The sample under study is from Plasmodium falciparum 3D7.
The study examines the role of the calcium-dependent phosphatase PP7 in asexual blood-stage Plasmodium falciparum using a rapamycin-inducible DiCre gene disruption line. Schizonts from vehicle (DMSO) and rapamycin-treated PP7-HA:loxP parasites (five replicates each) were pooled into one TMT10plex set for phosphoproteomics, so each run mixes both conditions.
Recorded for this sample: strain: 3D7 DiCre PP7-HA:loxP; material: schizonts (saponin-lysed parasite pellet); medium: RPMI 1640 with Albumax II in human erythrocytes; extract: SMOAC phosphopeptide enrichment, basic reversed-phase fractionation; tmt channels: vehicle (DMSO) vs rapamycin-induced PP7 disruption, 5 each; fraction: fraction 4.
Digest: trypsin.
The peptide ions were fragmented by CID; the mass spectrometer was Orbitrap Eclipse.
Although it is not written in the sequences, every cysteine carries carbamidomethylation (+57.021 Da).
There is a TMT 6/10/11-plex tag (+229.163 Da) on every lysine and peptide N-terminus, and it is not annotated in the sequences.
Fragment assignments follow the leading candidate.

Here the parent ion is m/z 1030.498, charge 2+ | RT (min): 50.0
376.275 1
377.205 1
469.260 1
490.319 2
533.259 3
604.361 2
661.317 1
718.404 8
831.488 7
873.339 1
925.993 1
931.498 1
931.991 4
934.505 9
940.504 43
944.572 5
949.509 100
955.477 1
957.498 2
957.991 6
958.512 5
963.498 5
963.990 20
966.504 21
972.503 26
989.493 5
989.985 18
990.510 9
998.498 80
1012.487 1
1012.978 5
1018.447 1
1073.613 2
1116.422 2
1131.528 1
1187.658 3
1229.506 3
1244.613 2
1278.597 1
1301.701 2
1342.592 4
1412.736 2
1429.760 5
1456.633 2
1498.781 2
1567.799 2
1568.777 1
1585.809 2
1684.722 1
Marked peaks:
ion	m/z
y1+	376.275
y2+	490.319
y3+	604.361
y4+	718.404
y5+	831.488
y6+	944.572
y7+	1073.613
y8+	1187.658
y9+	1301.701
y10+	1429.760
b1+	377.205
b5+	873.339
b7+	1116.422
b8+	1229.506
b9+	1342.592
b10+	1456.633
b12+	1684.722
y10-NH3+	1412.736
y11-H3PO4+	1498.781
y12-H3PO4+	1585.809
b3-H3PO4+	533.259
b4-H3PO4+	661.317
b7-H3PO4+	1018.447
b8-H3PO4+	1131.528
b9-H3PO4+	1244.613
b9-CH4SO+	1278.597
prec-CH4SO++	998.498
Ranking:
1) M(+15.99)SS(+79.97)QNNEIINNNK, probability 0.75
2) M(+15.99)S(+79.97)SQNNEIINNNK, probability 0.20
Protein: Ubiquitin-like protein, putative (PF3D7_0922100, Q8I2T2) | Position in protein: 1253-1265 | Organism: Plasmodium falciparum | Observed mass: 2058.981 Da